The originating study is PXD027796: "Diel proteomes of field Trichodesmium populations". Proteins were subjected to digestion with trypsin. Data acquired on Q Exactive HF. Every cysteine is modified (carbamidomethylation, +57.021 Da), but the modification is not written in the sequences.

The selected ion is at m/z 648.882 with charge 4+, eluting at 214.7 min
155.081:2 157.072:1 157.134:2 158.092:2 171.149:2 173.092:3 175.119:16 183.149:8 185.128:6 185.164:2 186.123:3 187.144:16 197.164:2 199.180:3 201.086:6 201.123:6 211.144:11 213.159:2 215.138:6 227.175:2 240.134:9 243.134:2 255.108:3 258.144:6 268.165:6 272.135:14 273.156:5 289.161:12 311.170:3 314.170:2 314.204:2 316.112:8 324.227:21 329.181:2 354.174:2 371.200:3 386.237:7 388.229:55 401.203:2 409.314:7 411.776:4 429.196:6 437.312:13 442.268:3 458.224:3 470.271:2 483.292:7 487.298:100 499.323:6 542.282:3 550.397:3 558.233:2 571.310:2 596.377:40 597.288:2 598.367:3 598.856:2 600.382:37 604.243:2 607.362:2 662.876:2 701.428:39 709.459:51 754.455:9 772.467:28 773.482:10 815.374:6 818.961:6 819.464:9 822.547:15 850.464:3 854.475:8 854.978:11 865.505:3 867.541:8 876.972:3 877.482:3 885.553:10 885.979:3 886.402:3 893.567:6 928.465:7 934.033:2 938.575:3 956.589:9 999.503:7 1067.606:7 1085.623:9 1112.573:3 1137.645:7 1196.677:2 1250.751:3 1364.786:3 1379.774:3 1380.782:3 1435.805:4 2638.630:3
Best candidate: SGKPLLILAEDIEKEALATLVVNR
ID confidence: 0.99
Chemical formula: C116H202N30O36
Measured neutral mass: 2591.499 Da
Labelled peaks: 155.081 (AT-18 internal); 157.134 (LA-28 internal); 158.092 (y1-17); 173.092 (AT internal); 175.119 (y1); 183.149 (PL-28 internal); 185.128 (LA internal); 185.164 (LV-28 internal); 186.123 (GK internal); 187.144 (TL-28 internal); 199.180 (LL-28 internal); 201.086 (AE internal); 211.144 (PL internal); 213.159 (LV internal); 215.138 (TL internal); 227.175 (LL internal); 240.134 (EK-18 internal); 243.134 (IE internal); 258.144 (EK internal); 272.135 (y2-17); 273.156 (b3); 289.161 (y2); 311.170 (KEA-18 internal); 314.170 (LAE internal); 316.112 (AED internal); 324.227 (PLL internal); 329.181 (KEA internal); 371.200 (y3-17); 388.229 (y3); 411.776 (b8^2); 429.196 (LAED internal); 437.312 (PLLI internal); 442.268 (KEAL internal); 458.224 (EKEA internal); 470.271 (y4-17); 483.292 (b5); 487.298 (y4); 550.397 (PLLIL internal); 596.377 (b6); 598.367 (y11-18^2); 598.856 (y11-17^2); 600.382 (y5); 607.362 (y11^2); 662.876 (y12-18^2); 701.428 (y6); 709.459 (b7); 772.467 (y7); 818.961 (b15^2); 819.464 (b15^2 M+1); 822.547 (b8); 850.464 (y15^2); 854.475 (b16^2); 854.978 (b16^2 M+1); 867.541 (y8-18); 876.972 (y16-18^2); 877.482 (y16-18^2 M+1); 885.553 (y8); 885.979 (y16^2); 938.575 (y9-18); 956.589 (y9); 1085.623 (y10); 1137.645 (b11); 1379.774 (b13); 1380.782 (b13 M+1)